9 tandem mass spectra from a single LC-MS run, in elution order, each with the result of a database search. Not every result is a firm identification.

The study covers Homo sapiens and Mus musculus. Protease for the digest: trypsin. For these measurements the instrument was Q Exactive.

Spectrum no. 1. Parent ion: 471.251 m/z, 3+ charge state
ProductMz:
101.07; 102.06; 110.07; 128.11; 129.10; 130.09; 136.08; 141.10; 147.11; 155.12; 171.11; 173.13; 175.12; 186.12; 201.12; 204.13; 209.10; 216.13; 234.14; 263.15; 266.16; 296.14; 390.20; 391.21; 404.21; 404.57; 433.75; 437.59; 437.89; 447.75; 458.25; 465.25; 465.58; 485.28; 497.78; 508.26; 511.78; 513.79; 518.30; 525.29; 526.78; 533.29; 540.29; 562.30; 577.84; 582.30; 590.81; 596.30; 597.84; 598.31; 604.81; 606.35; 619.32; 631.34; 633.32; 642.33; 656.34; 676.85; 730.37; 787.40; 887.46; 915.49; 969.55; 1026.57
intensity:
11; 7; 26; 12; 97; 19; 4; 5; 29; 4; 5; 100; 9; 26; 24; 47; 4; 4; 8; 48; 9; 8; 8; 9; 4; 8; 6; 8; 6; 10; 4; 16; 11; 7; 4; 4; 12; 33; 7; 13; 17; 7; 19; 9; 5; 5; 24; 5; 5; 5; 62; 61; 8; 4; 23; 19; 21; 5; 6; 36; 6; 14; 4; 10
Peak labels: {"a2": 173.13, "y7": 787.40, "y3-18^2": 186.12, "imm(H)": 110.07, "b2": 201.12, "y5": 633.32, "y12^2": 656.34, "y9^2": 526.78, "y8": 915.49, "y10^2": 562.30, "y1": 175.12, "internal-SAH": 296.14, "imm(E)": 102.06, "y4": 518.30, "y12^3": 437.89, "y6": 730.37, "y8^2": 458.25, "y11^3": 404.21}
Top candidate: VTSAHKGPDETLR isolated at M+1, very likely, 90%
Elemental formula: C59H99N19O21
Residues whose order the peaks leave open: E10-L12

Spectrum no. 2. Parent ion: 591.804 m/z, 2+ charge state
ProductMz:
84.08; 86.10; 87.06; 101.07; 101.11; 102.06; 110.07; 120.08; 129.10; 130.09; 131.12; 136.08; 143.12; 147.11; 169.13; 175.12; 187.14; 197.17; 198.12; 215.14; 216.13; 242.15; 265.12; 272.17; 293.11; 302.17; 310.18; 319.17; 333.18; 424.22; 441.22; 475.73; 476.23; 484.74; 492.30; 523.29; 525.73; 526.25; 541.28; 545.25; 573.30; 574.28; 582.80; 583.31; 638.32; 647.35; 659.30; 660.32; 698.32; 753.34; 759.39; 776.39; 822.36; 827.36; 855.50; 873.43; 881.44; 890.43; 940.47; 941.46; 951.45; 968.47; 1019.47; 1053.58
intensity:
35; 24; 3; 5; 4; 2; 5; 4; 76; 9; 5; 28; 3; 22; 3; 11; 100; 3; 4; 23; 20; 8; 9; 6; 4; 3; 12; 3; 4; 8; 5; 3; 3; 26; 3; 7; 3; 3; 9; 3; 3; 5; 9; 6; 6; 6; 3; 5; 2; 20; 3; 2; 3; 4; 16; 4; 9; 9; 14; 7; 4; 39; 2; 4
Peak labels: {"a2": 187.14, "y1-18": 129.10, "y8": 968.47, "imm(K-17)": 84.08, "imm(Y)": 136.08, "y8^2": 484.74, "imm(L/I)": 86.10, "b2": 215.14, "y1": 147.11, "internal-SK": 216.13, "y6": 753.34, "y2": 310.18, "y1-17": 130.09, "y7": 881.44, "y9^2": 541.28, "prec-18^2": 582.80, "y3": 424.22, "y4": 523.29, "y5": 638.32, "y7^2": 441.22, "b6": 660.32, "internal-SK-18": 198.12, "y8-17": 951.45, "b8": 873.43, "imm(K)": 101.11, "b3": 302.17, "y8-17^2": 476.23, "b7": 759.39, "y8-18^2": 475.73, "imm(N)": 87.06, "b9-17": 1019.47}
Top candidate: TLSKDDVNYK, near certain, 99%
Elemental formula: C51H83N13O19
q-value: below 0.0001
Organism: Homo sapiens
Residues whose order the peaks leave open: none

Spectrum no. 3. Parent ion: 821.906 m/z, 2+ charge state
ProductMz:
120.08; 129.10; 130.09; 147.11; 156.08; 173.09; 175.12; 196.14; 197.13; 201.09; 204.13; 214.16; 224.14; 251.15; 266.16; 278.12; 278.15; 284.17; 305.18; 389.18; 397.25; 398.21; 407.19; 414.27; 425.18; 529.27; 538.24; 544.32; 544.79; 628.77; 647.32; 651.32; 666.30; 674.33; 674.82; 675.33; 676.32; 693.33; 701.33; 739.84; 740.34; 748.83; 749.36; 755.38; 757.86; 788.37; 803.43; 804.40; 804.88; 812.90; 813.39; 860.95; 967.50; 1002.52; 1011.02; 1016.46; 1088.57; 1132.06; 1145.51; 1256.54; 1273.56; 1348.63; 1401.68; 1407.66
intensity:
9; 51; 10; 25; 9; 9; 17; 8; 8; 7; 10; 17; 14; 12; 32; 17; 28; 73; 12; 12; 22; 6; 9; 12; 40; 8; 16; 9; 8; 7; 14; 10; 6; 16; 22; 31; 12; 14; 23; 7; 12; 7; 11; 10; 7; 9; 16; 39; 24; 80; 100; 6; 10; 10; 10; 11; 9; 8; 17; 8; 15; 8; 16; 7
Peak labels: {"prec-17^2": 813.39, "prec-18^2": 812.90, "y1-18": 129.10, "b11-17^2 iso1": 675.33, "y2": 278.15, "y1": 147.11, "y11^2": 701.33, "b11-17^2": 674.82, "a2": 214.16, "y9": 1145.51, "y4": 538.24, "y11": 1401.68, "b11-18^2": 674.33, "y10": 1273.56, "b2-18": 224.14, "b12-17^2": 740.34, "internal-HL": 251.15, "y3-18": 389.18, "y8": 1016.46, "y12-17^2": 749.36, "y5": 651.32, "y1-17": 130.09, "y3": 407.19, "y6": 788.37, "b11-17": 1348.63, "y10-17": 1256.54, "b9-17^2": 544.79, "b12-18^2": 739.84, "y10-17^2": 628.77}
Top candidate: QLKQENNHLMEMK, toss-up, 50%; or QIKQENNHLMEMK, toss-up, 50%
The I/L forms fit the peaks equally well.

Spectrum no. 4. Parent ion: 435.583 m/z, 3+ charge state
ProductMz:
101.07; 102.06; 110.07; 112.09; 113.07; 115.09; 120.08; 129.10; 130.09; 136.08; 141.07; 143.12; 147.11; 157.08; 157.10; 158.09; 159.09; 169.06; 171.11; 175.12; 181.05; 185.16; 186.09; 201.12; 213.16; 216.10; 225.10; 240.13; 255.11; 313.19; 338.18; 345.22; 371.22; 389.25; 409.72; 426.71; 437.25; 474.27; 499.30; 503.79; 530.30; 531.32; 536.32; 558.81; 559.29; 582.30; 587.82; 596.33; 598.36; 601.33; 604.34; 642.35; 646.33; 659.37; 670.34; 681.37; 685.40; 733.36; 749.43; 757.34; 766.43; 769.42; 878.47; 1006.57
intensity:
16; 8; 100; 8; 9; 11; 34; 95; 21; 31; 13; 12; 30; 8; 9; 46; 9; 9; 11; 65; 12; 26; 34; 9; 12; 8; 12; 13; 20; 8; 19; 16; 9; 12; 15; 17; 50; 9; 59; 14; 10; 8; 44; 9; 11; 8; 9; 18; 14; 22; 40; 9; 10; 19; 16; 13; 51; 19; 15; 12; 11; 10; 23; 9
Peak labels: {"y1": 175.12, "y3": 437.25, "y1-17": 158.09, "y4": 536.32, "imm(Y)": 136.08, "y7": 878.47, "y2": 338.18, "y10^2": 596.33, "imm(Q)": 101.07, "y6": 749.43, "y8^2": 503.79, "a2": 143.12, "b2": 171.11, "b7": 769.42, "y10-17^2": 587.82, "y9-18^2": 558.81, "y8": 1006.57, "imm(E)": 102.06, "imm(R-17)": 112.09, "internal-NVV": 313.19}
Top candidate: IGQKENVVVYR, near certain, 99%
Elemental formula: C58H97N17O17
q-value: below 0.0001
Residues whose order the peaks leave open: N6-V7

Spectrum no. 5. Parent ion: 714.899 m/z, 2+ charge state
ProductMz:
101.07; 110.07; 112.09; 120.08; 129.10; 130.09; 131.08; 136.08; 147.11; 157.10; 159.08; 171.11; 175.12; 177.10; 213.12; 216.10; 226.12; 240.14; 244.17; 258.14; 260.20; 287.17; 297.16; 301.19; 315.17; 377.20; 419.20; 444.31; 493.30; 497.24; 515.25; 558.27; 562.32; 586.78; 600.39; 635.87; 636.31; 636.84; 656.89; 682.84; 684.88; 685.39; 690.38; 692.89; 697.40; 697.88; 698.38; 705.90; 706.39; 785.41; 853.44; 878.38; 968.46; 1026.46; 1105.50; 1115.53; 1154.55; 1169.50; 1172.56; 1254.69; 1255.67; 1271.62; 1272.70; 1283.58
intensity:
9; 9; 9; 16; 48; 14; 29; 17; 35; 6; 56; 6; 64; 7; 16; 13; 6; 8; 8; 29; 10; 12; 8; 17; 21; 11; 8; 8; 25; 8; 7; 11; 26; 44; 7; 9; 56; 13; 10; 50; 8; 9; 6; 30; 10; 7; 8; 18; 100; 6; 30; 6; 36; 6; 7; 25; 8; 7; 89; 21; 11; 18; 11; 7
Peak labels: {"prec-17^2": 706.39, "y1": 175.12, "b2": 159.08, "b10-17": 968.46, "a2": 131.08, "y8^2": 493.30, "b4": 315.17, "b12": 1254.69, "prec-18^2": 705.90, "b3": 216.10, "a4": 287.17, "imm(R-17)": 112.09, "y11^2": 635.87, "b4-18": 297.16, "y3": 444.31, "b6-18": 497.24, "b6": 515.25}
Top candidate: TGGVEAVKNELRR, near certain, 99%
Elemental formula: C59H105N21O20
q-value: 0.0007
Residues whose order the peaks leave open: T1-G2, V7-E10, L11-R12
Probable co-eluting peptide: SAVGFDYQGKTEK, 2+, precursor 715.35. Ions: y1 147.11, b3 258.14, y3 377.20, y5 562.32, y6 690.38, y7 853.44, y9 1115.53, b11 1154.55, y10 1172.56, b12 1283.58

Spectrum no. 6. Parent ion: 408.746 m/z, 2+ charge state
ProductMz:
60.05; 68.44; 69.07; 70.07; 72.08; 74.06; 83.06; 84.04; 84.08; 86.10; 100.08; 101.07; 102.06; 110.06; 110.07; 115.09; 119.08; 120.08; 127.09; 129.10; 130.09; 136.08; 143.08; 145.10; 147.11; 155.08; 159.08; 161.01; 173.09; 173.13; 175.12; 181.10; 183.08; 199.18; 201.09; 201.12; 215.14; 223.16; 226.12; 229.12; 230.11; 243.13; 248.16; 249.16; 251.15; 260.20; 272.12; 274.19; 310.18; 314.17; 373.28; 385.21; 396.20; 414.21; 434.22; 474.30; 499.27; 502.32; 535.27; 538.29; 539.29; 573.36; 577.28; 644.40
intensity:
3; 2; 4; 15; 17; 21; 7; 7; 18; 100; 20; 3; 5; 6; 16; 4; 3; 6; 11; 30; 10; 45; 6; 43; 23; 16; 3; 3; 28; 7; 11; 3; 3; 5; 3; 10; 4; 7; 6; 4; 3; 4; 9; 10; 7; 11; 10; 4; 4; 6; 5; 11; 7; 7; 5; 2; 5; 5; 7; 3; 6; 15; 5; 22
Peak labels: {"imm(L/I)": 86.10, "a2": 145.10, "y1-18": 129.10, "b2": 173.09, "y1": 147.11, "y6": 644.40, "imm(T)": 74.06, "imm(K-17)": 84.08, "b2-18": 155.08, "y5": 573.36, "internal-AAEL": 385.21, "y2": 260.20, "internal-AAE": 272.12, "y1-17": 130.09, "imm(E-18)": 84.04, "internal-AEL": 314.17, "b3-18": 226.12, "internal-AA": 143.08, "imm(E)": 102.06, "y4": 502.32, "y3": 373.28, "internal-EL": 243.13, "internal-EL-28": 215.14, "internal-AA-28": 115.09, "internal-AE-18": 183.08, "internal-AE": 201.09}
Top candidate: ATAAELLK, near certain, 99%
Elemental formula: C36H65N9O12
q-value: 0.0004
Residues whose order the peaks leave open: A1-T2

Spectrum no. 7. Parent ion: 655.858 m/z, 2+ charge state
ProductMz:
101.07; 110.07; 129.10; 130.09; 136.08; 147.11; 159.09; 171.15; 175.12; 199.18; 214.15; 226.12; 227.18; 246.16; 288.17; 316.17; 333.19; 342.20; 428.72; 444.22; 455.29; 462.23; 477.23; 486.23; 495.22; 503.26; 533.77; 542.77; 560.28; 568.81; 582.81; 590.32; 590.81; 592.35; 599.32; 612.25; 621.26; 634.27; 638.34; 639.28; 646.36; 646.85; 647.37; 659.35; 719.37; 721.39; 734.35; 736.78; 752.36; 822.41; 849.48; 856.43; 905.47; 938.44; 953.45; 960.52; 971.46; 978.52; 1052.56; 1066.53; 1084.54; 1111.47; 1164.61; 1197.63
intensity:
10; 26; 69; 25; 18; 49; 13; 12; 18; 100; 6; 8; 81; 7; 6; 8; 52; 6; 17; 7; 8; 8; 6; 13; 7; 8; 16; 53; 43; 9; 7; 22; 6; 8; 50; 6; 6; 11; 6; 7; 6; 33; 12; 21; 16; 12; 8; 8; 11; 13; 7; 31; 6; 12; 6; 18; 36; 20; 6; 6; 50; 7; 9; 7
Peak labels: {"a2": 199.18, "b2": 227.18, "y1-18": 129.10, "y8^2": 542.77, "y2": 333.19, "y8": 1084.54, "y9^2": 599.32, "y1": 147.11, "y7": 971.46, "prec-18^2": 646.85, "y6": 856.43, "imm(H)": 110.07, "y1-17": 130.09, "y4": 590.32, "b8": 978.52, "b8-18": 960.52, "y6^2": 428.72, "y5": 719.37, "y8-18^2": 533.77, "imm(W)": 159.09, "y7^2": 486.23, "b6": 721.39, "b9": 1164.61, "b4": 455.29, "b5": 592.35, "y2-17": 316.17, "y3": 462.23, "y9": 1197.63, "y3-18": 444.22, "b9^2": 582.81, "internal-LDHE": 495.22, "b7": 849.48, "y8-18": 1066.53, "y7-18^2": 477.23, "y7-18": 953.45, "internal-LLD": 342.20}
Top candidate: ILLDHEKEWK, toss-up, 50%; or IILDHEKEWK, toss-up, 50%
The I/L forms fit the peaks equally well.

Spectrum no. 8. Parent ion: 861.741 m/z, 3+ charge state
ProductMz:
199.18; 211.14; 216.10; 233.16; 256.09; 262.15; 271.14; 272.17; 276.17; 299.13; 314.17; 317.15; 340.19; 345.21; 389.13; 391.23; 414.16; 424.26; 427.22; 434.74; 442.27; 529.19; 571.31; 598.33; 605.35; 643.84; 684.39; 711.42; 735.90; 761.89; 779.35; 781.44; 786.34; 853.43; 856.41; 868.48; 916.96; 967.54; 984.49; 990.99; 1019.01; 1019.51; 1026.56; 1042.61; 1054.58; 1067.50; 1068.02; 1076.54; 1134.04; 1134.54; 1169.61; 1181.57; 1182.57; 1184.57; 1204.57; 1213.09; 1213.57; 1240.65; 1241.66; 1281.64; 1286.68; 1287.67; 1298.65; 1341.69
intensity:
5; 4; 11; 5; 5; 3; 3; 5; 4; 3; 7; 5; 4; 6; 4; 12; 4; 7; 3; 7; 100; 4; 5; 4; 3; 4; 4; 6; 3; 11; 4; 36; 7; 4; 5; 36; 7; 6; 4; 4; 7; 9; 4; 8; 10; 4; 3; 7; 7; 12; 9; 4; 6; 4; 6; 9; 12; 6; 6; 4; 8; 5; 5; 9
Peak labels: {"y4": 442.27, "y8": 868.48, "y7": 781.44, "y7^2": 391.23, "y21^2 iso1": 1134.54, "b3": 216.10, "y10": 1054.58, "y19^2 iso1": 1019.51, "y23^2": 1213.09, "y13": 1341.69, "y11": 1169.61, "y20^2": 1076.54, "y21^2": 1134.04, "y8^2": 434.74, "y19^2": 1019.01, "y17^2": 916.96, "y4-18": 424.26, "y12 iso1": 1241.66, "y12": 1240.65, "y3": 345.21, "y9": 967.54, "y23-17^2": 1204.57, "b4": 317.15, "y5": 571.31, "internal-GTDD": 389.13, "y22^2": 1184.57, "b5-18": 414.16, "internal-PLE": 340.19, "b6-18": 529.19, "y6": 684.39, "internal-PL": 211.14, "internal-FK": 276.17, "internal-SPLE": 427.22, "y20-17^2": 1068.02, "b4-18": 299.13}
Top candidate: SAGTDDGFTDFKTADSVSPLEPPTK, near certain, 99%
Elemental formula: C112H171N27O43
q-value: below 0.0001
Organism: Homo sapiens
Residues whose order the peaks leave open: S1-A2, G7-F8, T9-K12, P23-K25

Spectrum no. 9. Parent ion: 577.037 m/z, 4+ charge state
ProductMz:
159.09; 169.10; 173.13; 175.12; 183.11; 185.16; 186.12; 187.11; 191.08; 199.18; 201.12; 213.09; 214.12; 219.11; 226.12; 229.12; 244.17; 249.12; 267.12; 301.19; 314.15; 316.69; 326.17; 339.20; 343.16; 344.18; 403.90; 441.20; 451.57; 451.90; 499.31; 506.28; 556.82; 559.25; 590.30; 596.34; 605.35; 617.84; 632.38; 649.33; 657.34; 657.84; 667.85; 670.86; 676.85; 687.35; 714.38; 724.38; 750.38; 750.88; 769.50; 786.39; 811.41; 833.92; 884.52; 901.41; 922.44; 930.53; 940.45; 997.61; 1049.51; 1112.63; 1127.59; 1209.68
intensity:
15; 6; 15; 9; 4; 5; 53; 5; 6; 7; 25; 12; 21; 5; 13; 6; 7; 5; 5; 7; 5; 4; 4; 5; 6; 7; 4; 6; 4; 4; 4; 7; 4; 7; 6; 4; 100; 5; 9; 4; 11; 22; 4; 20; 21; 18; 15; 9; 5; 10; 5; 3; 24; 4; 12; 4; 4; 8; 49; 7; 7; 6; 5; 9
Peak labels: {"y11^2": 676.85, "y12-18^2": 724.38, "a2": 249.12, "y9": 1127.59, "y5": 649.33, "y14^2": 833.92, "y11^3 iso1": 451.90, "y11-18^2": 667.85, "y11^3": 451.57, "y7": 901.41, "y6": 786.39}
Top candidate: FEGTGFSNIPQLIDHHYTTK, very likely, 90%
Elemental formula: C105H153N27O32
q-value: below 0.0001
Organism: Homo sapiens
Residues whose order the peaks leave open: F1-F6, S7-I9, P10-Q11, H16-K20